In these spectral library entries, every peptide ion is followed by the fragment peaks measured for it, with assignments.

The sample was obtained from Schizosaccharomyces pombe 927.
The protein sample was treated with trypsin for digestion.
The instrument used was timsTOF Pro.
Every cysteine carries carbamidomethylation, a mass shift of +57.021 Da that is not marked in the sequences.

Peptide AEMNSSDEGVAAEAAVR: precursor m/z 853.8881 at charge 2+
  274.1839 | 295 = y2
  332.1229 | 1067 = b3
  345.2243 | 716 = y3
  357.1236 | 444
  385.1169 | 256
  386.1344 | 253
  401.1538 | 364
  402.1443 | 228
  416.2612 | 1223 = y4
  418.1763 | 372 = a4
  446.1684 | 1126 = b4
  488.1834 | 295
  489.1931 | 229
  505.2037 | 313 = a5
  515.1881 | 401 = b5-H2O
  516.1750 | 245 = b5-NH3
  518.1624 | 375
  533.1993 | 1372 = b5
  545.3043 | 2237 = y5
  567.1891 | 377
  584.2180 | 239
  585.1963 | 276
  602.2239 | 268 = b6-H2O
  603.2139 | 489 = b6-NH3
  616.3433 | 3869 = y6
  620.2365 | 282 = b6
  646.2103 | 431
  664.2260 | 546
  671.2702 | 302
  687.3791 | 9999 = y7
  689.2736 | 310
  718.2432 | 404 = b7-NH3
  735.2614 | 925 = b7
  736.3326 | 480
  786.4493 | 1959 = y8
  803.2933 | 614
  818.3597 | 322 = y16(2+)
  819.2791 | 227
  827.3526 | 329
  829.2697 | 503
  843.4702 | 5580 = y9
  864.3038 | 609 = b8
  891.3593 | 230
  921.3297 | 875 = b9
  954.5034 | 255 = y10-H2O
  972.5143 | 1902 = y10
  992.3979 | 425 = a10
  1003.3716 | 567 = b10-NH3
  1020.3984 | 990 = b10
  1087.5398 | 1836 = y11
  1091.4375 | 291 = b11
  1092.4203 | 237
  1174.5684 | 2417 = y12
  1243.6036 | 230 = y13-H2O
  1261.6066 | 1394 = y13
  1357.6410 | 322 = y14-H2O
  1375.6416 | 1521 = y14
  1488.6702 | 1155 = y15-H2O
  1506.6805 | 280
  1506.6854 | 1759 = y15
  1617.7063 | 290 = y16-H2O
  1671.7285 | 1236
  1688.7501 | 3332
  1706.7643 | 4455 = precursor
Reliability: high, 99%

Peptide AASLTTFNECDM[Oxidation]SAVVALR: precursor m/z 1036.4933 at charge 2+
  251.0082 | 798
  315.1955 | 618
  356.1409 | 680
  359.2433 | 4480 = y3
  373.2081 | 805 = internal ASLT
  381.2164 | 946
  401.1481 | 626
  426.2190 | 1399
  426.2375 | 1032 = b5-H2O
  444.2482 | 1493 = b5
  457.2546 | 1048
  458.3061 | 3691 = y4
  471.1437 | 602
  479.1593 | 610
  509.2725 | 1618
  509.2861 | 2087
  527.2792 | 2517 = b6-H2O
  545.2933 | 5107 = b6
  603.3141 | 884
  628.4124 | 2165 = y6
  632.3496 | 712
  656.3403 | 1977
  674.3388 | 907
  674.3611 | 649 = b7-H2O
  675.3583 | 954
  689.3471 | 1180
  692.3663 | 805 = b7
  715.4467 | 946 = y7
  716.4564 | 954
  722.7856 | 954
  770.3871 | 626
  807.4146 | 594
  814.8698 | 868 = y14(2+)
  862.1368 | 774
  862.4746 | 837 = y8
  865.3730 | 852
  868.4209 | 696
  897.9181 | 720
  906.4106 | 641
  917.4403 | 829 = b9-H2O
  922.4468 | 696
  929.5068 | 790
  935.4403 | 923 = b9
  943.9489 | 602
  957.4521 | 977
  959.5140 | 610 = y9-H2O
  965.4448 | 610 = y17(2+)
  965.9606 | 1681
  977.5162 | 743 = y9
  978.5157 | 1564
  996.9667 | 1243
  1018.4730 | 1337
  1020.9862 | 1040
  1033.9542 | 969
  1038.3988 | 696
  1038.5507 | 618
  1073.5288 | 1337
  1116.5538 | 673
  1172.4224 | 688
  1374.4943 | 657
  1380.6061 | 696 = y12
  2052.9568 | 3361
  2071.9812 | 9999 = precursor
  2758.3103 | 1180
Reliability: high, 99%

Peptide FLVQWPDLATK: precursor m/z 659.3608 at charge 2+
  214.0857 | 320
  228.0980 | 457
  228.1370 | 487
  233.1646 | 1642 = a2
  233.1733 | 631
  249.1601 | 350
  261.1603 | 2641 = b2
  269.1377 | 610
  270.1236 | 395
  294.1899 | 290
  306.1566 | 359
  312.1381 | 305
  319.1978 | 356 = y3
  322.6855 | 398 = y6(2+)
  325.1876 | 553
  325.1961 | 314
  326.1667 | 547
  329.1437 | 795
  360.2274 | 679 = b3
  370.2129 | 478
  389.1982 | 320
  414.2194 | 601
  426.2259 | 428
  426.2374 | 353
  428.2027 | 353
  432.2809 | 1124 = y4
  466.2501 | 299
  469.2260 | 556
  469.2615 | 774
  470.7448 | 326 = y8-H2O(2+)
  480.2484 | 469
  481.1867 | 308
  488.2868 | 452 = b4
  498.2542 | 625 = internal PDLAT
  509.2137 | 616
  513.2443 | 467
  520.2662 | 446
  524.2256 | 293
  547.3069 | 918 = y5
  571.7977 | 487
  575.2975 | 781
  586.2972 | 311
  588.2844 | 311
  622.2975 | 296
  626.3553 | 401 = y6-H2O
  629.3461 | 365
  644.3619 | 9999 = y6
  674.3871 | 293
  684.3245 | 475
  688.3907 | 320
  694.3241 | 697
  743.3550 | 431
  812.4415 | 1100
  830.4413 | 4572 = y7
  830.4780 | 326
  854.4882 | 320
  859.4499 | 1827
  893.4620 | 365
  941.4664 | 1800 = y8-NH3
  946.5189 | 499
  958.4994 | 1747 = y8
  972.5232 | 667
  1012.5762 | 475
  1057.5728 | 1369 = y9
Reliability: high, 99%

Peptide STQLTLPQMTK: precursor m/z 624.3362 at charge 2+
  227.1216 | 475
  299.1302 | 1193
  299.1384 | 774 = b3-H2O
  321.1917 | 424
  325.1848 | 616
  343.1937 | 480
  357.1599 | 1182 = internal PQM
  361.1938 | 865 = y3-H2O
  374.1707 | 424
  376.1940 | 707
  379.2024 | 1006 = y3
  393.1905 | 469
  401.2079 | 576 = y7-NH3(2+)
  402.2406 | 531
  407.1924 | 531
  410.2061 | 486
  420.2084 | 842
  427.2177 | 718
  440.1936 | 848
  440.2547 | 441
  454.2231 | 475
  458.2124 | 492
  477.1362 | 503
  483.2426 | 424
  503.2737 | 435
  507.2610 | 537 = y4
  507.7696 | 854
  510.7614 | 480
  512.2962 | 475
  517.2537 | 424
  521.2889 | 684 = y9-H2O(2+)
  521.7949 | 1130
  521.8259 | 673
  524.1789 | 424
  531.2732 | 531 = b5
  555.2604 | 662
  564.2952 | 486
  581.3290 | 435
  587.2993 | 808
  588.2670 | 576
  589.2724 | 899
  590.2607 | 678
  598.3165 | 430
  604.3104 | 9999 = y5
  614.8161 | 599
  615.3289 | 1085 = precursor-H2O(2+)
  644.3391 | 746
  663.3817 | 520
  717.3985 | 1345 = y6
  718.3919 | 1481
  749.3908 | 435
  800.4393 | 582 = y7-H2O
  803.4114 | 560
  804.6808 | 611
  818.4438 | 4001 = y7
  855.4280 | 537
  857.3421 | 480
  916.4881 | 458
  918.5293 | 441
  931.5266 | 3481 = y8
  949.4385 | 1289
  971.4749 | 548
  1059.5934 | 480 = y9
  1060.5985 | 910
Reliability: high, 99%

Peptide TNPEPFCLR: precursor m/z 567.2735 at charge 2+
  216.0971 | 108 = b2
  227.1013 | 173 = internal PE
  288.2016 | 137 = y2
  341.1458 | 110 = internal NPE
  405.1576 | 290 = internal PFC
  425.1723 | 212
  431.2039 | 313 = y3-NH3
  448.2336 | 463 = y3
  518.2410 | 191 = internal PFCL
  578.2692 | 148 = y4-NH3
  595.3014 | 1129 = y4
  601.3471 | 142
  675.3279 | 671 = y5-NH3
  677.3247 | 165
  692.3549 | 9999 = y5
  692.3870 | 167
  803.3879 | 569 = y6-H2O
  821.3961 | 994 = y6
  827.4374 | 144
  900.4344 | 340 = y7-H2O
  901.4324 | 358 = y7-H2O isotope
  918.4493 | 4719 = y7
  998.4323 | 319
  1043.4623 | 191
Reliability: high, 99%